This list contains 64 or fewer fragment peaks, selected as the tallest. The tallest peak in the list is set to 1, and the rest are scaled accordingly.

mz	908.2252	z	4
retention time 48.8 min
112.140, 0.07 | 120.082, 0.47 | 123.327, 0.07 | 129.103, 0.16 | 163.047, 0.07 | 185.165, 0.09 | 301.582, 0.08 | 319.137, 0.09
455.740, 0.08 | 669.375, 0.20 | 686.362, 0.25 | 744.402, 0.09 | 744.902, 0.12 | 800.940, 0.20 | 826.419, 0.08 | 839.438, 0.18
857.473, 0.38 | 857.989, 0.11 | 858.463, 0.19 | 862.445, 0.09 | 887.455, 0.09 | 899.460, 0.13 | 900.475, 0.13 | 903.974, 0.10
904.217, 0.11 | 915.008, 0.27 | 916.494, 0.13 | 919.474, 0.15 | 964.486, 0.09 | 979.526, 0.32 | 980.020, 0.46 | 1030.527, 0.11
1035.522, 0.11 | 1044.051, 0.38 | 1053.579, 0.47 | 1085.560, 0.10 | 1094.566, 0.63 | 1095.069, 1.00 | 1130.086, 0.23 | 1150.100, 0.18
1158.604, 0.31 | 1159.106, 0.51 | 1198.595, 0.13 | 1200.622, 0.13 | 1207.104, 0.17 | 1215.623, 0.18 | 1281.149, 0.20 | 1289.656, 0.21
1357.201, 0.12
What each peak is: 1095.069 y19++ isotope, 1094.566 y19++, 1159.106 y21++ isotope, 120.082 imm. F, 1053.579 b10, 980.020 y17++ isotope, 857.473 y15++, 1044.051 y18++, 979.526 y17++, 1158.604 y21++, 915.008 y16++, 686.362 b13++, 1130.086 y20++, 800.940 y14++, 669.375 b6, 1215.623 y22++, 839.438 b8-H2O, 1150.100 y21-NH3++, 1207.104 y22-NH3++, 744.902 y13++ isotope, 1035.522 y18-NH3++, 904.217 prec-NH3++++ isotope, 903.974 prec-NH3++++, 1085.560 y19-H2O++, 185.165 a2, 744.402 y13++
Best hit: VLGYHVSTPVFNGATEEDILEFLEKAGLPRDGK(fo) (prob. 20%); alternatively VLGYHVSTPVFNGATEEDILEFLEK(fo)AGLPRDGK (prob. 10%)
Positional isomers that this scan does not fully resolve.
Neutral mass: 3628.872 Da

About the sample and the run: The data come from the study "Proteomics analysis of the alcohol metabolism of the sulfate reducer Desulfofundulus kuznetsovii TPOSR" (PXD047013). Material from Desulfofundulus sp. TPOSR was analysed. Sample details: strain: TPOSR (DSM 110707); genome: GCF_011393055.1; material: cells; treatment: lactate (20 mM) as electron donor; time: mid-exponential phase. The digestion used trypsin. Instrument and fragmentation method: Orbitrap Exploris 480, HCD.